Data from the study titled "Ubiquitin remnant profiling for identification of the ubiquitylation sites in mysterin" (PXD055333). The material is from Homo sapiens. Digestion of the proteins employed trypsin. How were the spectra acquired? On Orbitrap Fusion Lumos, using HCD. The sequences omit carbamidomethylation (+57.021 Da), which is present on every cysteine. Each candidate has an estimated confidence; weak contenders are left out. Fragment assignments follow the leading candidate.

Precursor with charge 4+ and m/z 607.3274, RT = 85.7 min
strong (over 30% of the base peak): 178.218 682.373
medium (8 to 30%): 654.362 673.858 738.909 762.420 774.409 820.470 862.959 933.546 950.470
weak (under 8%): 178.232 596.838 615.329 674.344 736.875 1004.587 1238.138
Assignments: y6 at 820.470 | y7 at 933.546 | y8 at 1004.587 | y10++ at 596.838 | y12++ at 682.373 | y13++ at 738.909 | y15++ at 862.959 | b5 at 615.329 | b8 at 950.470 | y12-NH3++ at 673.858
Candidates: {"GLK[GG]MASTFIGNSTAIQELFKR": "90%"}
Modified residues: a diglycine remnant of ubiquitin on K3 | Precursor error: +0.7 ppm | Share of listed intensity explained: 46% | Bonds covered: 8 of 20 | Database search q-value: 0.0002 | Protein match: Tubulin beta-6 chain (TUBB6, Q9BUF5)